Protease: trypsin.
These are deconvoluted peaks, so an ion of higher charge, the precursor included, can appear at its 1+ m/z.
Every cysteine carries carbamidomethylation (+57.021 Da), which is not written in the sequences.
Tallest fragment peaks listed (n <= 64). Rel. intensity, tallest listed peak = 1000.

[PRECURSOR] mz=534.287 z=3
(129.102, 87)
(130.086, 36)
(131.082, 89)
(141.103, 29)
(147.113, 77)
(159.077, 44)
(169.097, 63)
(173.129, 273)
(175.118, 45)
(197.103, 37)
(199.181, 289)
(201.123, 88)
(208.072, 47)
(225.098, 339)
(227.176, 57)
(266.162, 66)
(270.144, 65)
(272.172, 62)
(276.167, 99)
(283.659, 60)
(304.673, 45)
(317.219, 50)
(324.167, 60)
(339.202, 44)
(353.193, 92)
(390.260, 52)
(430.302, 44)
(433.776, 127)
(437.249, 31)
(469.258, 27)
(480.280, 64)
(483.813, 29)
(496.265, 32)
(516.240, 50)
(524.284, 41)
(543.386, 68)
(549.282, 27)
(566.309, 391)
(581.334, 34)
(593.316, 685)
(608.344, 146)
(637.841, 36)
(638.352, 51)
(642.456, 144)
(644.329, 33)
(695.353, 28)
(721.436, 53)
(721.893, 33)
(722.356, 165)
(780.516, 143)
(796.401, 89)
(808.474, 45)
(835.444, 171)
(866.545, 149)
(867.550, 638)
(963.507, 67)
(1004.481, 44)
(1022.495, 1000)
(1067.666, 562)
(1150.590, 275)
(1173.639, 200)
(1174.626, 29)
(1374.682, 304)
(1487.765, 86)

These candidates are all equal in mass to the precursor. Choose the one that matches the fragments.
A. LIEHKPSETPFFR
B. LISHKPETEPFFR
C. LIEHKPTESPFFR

B, namely LISHKPETEPFFR. The number of matched b and y ions is 8 for A, 12 for B and 7 for C.

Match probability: 99%
Fragment annotation: y1 at 175.12, y3 at 469.26, y4 at 566.31, y4++ at 283.66, y5 at 695.35, y6 at 796.40, y8 at 1022.50, y9 at 1150.59, y10++ at 644.33, y11 at 1374.68, y12 at 1487.77, b2 at 227.18, y4-NH3 at 549.28, y8-H2O at 1004.48, a2 at 199.18, internal SHK at 353.19